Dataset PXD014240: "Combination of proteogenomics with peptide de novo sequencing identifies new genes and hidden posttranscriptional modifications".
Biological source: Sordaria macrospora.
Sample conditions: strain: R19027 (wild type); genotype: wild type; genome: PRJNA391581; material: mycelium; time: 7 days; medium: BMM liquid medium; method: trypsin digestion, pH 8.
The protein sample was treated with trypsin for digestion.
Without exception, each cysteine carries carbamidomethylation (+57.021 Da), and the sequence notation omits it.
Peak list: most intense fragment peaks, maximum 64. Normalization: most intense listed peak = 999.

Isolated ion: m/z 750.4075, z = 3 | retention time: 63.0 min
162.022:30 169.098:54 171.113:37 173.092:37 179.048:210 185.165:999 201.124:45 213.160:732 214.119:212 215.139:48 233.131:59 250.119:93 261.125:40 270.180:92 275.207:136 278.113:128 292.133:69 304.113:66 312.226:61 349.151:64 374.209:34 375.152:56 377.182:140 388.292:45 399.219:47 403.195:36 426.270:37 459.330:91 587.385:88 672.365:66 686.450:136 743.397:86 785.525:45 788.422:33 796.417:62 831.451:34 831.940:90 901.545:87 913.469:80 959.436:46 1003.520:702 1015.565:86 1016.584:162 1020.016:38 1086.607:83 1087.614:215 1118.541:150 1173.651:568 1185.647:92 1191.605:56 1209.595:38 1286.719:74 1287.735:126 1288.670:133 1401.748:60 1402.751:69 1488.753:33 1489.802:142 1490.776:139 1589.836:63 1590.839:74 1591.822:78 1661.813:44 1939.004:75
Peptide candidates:
#1 VIVNYATSDISAN[Deamidated]DVVQAIKK (confidence 80%)
Precursor neutral mass: 2248.201 Da
Labelled peaks: a(2) = 185.165, b(2) = 213.160, y(11) = 1173.651, VN internal = 214.119, VNY internal = 377.182, y(2) = 275.207, y(6) = 686.450, NY internal = 278.113, NY-28 internal = 250.119, y(4) = 459.330, y(5) = 587.385, b(7)-18 = 743.397, y(9) = 1015.565, y(10) = 1086.607, y(15) 13C = 1590.839, y(12) = 1286.719, y(13) 13C = 1402.751, TSD internal = 304.113, NYA internal = 349.151, y(15) = 1589.836, b(3) = 312.226, y(13) = 1401.748, ATSD internal = 375.152, y(3) = 388.292, IS internal = 201.124, y(7) = 785.525, b(4) = 426.270, AT internal = 173.092